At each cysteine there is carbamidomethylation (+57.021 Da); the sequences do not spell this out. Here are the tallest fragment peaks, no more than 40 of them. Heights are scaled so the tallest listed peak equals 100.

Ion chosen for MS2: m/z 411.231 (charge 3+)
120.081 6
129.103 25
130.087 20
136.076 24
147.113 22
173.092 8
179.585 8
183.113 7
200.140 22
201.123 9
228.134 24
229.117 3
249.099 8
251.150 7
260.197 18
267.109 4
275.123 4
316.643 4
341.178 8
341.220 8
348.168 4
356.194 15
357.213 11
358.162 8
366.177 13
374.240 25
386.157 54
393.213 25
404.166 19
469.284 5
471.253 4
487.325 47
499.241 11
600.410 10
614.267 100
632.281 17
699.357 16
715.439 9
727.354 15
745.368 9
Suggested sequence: EHHLDILNLK
Conf.: 99%
PTMs: none | Elemental formula: C55H90N16O16
Fragment annotation:
* 614.267 = b5-H2O
* 386.157 = b3-H2O
* 487.325 = y4
* 129.103 = y1-H2O
* 374.240 = y3
* 228.134 = internal LN
* 200.140 = internal LN-CO
* 147.113 = y1
* 130.087 = y1-NH3
* 404.166 = b3
* 260.197 = y2
* 632.281 = b5
* 727.354 = b6-H2O
* 366.177 = internal HLD
* 357.213 = y3-NH3
* 499.241 = b4-H2O
* 600.410 = y5
* 715.439 = y6
* 745.368 = b6
* 201.123 = internal LD-CO
* 249.099 = b2-H2O
* 341.220 = internal ILN
* 251.150 = internal HL
* 316.643 = b5++
* 267.109 = b2
* 229.117 = internal LD

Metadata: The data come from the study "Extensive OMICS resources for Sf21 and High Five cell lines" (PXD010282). Species in the dataset: Spodoptera frugiperda and Trichoplusia ni. Sample details: strain: High Five; material: cells; extract: tryptic peptides, high pH reversed-phase prefractionated; method: MaxQuant Andromeda peak list, HCD FTMS. The digestion used trypsin. The peak lists were processed by MaxQuant, which moves fragments of known charge to their 1+ m/z.